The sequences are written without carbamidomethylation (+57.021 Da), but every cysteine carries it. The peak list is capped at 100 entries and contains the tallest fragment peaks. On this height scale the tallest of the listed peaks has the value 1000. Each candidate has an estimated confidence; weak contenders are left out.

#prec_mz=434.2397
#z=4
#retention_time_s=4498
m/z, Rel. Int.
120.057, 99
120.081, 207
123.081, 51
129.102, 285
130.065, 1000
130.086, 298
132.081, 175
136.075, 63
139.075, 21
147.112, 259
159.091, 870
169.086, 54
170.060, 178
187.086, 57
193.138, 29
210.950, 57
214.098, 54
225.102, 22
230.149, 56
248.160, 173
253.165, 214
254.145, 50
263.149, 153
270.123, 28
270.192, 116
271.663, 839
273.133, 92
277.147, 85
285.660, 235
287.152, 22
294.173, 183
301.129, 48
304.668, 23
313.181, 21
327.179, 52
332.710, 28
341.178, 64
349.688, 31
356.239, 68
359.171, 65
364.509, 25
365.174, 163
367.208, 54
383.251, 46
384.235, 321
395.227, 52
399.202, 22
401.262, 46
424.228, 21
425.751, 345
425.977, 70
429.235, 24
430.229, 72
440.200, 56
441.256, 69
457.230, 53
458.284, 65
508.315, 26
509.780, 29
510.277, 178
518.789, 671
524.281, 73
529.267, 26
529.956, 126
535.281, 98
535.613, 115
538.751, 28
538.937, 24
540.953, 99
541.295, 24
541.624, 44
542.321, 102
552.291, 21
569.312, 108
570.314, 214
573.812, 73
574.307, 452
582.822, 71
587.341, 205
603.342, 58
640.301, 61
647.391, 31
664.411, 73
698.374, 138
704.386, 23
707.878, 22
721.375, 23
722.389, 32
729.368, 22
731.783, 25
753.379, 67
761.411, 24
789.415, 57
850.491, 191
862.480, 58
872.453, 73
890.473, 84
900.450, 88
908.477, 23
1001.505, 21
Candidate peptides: {"LRNWQWWRLFTK": "99%"}
Theoretical neutral mass: 1732.9314 Da
Error: -1.0 ppm
Explained intensity: 54%
Precursor neutral mass: 1732.930 Da
Assigned peaks: 159.09 = W immonium, 518.79 = y7^2, 574.31 = y8-NH3^2, 425.75 = y6^2, 384.24 = b3, 130.09 = y1-NH3, 129.10 = y1-H2O, 147.11 = y1, 285.66 = b4^2, 253.17 = b2-NH3, 570.31 = b4, 120.08 = F immonium, 850.49 = y6, 510.28 = y7-NH3^2, 248.16 = y2, 698.37 = b5, 270.19 = b2, 542.32 = a4, 540.95 = y11^3, 273.13 = internal NW-CO, 277.15 = b4-NH3^2, 573.81 = y8-H2O^2, 664.41 = y5, 582.82 = y8^2, 356.24 = a3, 341.18 = b5-NH3^2, 603.34 = internal WRLF, 230.15 = y2-H2O, 367.21 = b3-NH3, 457.23 = internal RNW, 395.23 = y3, 301.13 = internal NW, 647.39 = y5-NH3, 349.69 = b5^2, 509.78 = y7-H2O^2, 332.71 = y5^2, 529.27 = internal WWR, 508.32 = y4

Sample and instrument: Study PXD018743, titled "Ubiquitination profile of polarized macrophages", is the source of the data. The biological material was derived from Mus musculus. Digestion was done with trypsin. Acquisition: HCD on Q Exactive.